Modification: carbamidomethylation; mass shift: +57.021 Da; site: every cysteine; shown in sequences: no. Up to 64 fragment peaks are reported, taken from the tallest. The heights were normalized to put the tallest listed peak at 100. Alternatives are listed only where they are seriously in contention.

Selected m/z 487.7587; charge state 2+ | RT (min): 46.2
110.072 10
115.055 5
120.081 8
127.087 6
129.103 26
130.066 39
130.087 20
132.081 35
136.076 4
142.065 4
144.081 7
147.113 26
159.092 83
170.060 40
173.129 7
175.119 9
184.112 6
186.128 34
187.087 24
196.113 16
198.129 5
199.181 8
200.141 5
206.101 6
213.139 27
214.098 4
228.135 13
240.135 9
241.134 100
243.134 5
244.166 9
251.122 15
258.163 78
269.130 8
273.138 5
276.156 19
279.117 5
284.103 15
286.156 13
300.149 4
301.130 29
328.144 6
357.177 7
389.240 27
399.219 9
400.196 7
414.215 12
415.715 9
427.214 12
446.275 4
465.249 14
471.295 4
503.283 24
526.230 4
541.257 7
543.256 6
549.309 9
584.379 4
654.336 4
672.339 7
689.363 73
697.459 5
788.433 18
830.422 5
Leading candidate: WVWNLEK
Confidence: 0.99
Modifications: none; Elemental formula: C48H67N11O11; Theoretical neutral mass: 973.5022 Da; Precursor error: +0.7 ppm; Protein match: Leucine-rich repeat transmembrane neuronal protein 1 (LRRTM1, Q86UE6); Species: Homo sapiens; Observed mass: 973.503 Da
Fragment matches: 147.113: y1 +K, 276.156: y2 +E, 389.240: y3 +L, 503.283: y4 +N, 689.363: y5 +W, 788.433: y6 +V, 286.156: b2 +WV, 129.103: y1-H2O, 130.087: y1-NH3, 672.339: y5-NH3, 258.163: a2, 357.177: int. NLE, 400.196: int. VWN, 414.215: int. WNL, 543.256: int. WNLE, 159.092: imm. W

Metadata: Source species: Homo sapiens. Fragmentation used: HCD.